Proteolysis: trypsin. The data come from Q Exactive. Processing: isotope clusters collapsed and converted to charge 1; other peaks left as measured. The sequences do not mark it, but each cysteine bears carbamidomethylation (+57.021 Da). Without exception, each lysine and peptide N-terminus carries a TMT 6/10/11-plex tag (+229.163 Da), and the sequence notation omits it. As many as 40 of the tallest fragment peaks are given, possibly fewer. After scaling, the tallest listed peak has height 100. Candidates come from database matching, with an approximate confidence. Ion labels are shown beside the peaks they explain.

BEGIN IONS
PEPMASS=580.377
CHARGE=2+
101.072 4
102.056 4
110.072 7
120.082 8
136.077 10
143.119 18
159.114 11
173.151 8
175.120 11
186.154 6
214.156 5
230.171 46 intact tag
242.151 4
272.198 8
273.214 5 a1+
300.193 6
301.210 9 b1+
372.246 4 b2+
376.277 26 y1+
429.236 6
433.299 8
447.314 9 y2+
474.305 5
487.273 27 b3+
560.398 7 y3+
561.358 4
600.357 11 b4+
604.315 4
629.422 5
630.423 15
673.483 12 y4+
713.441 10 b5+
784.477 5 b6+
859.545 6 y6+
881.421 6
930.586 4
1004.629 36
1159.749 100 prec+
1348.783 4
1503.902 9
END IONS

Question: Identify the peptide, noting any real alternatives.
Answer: AADLIAK
Probability: 0.90
Could also be: AADLLAK (prob. 0.05)

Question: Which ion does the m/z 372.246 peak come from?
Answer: The ion at m/z 372.246 is b2+, corresponding to the first 2 residues (AA), charge 1+.

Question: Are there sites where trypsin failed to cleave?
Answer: None were missed.

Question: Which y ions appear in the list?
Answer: y1, y2, y3, y4 and y6.